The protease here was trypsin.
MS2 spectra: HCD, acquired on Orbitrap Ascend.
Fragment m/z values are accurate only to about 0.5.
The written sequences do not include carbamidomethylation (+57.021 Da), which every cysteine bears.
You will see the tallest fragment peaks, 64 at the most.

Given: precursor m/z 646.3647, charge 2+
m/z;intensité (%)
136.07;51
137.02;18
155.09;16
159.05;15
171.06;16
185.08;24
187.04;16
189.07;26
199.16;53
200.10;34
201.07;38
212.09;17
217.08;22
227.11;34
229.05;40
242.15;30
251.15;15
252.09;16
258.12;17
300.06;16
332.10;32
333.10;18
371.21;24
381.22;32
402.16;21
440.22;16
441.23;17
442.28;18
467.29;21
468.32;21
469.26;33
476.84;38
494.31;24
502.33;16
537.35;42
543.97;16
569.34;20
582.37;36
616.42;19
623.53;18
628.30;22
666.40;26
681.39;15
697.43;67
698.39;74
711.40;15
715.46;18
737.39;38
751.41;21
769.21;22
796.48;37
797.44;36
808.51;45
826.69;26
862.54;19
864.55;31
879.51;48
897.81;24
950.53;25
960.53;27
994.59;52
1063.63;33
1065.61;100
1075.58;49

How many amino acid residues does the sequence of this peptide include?
It has 13 residues.

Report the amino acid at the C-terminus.
R = arginine.

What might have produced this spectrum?
ILADAAAEGVPVR(+10.01) [99%]

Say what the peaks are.
y11: 1065.61
a2: 199.16
y10: 994.59
y9: 879.51
y8: 808.51
y5: 537.35
y7: 737.39
b2: 227.11
y3: 381.22
y6: 666.40
y1: 185.08
y9++: 440.22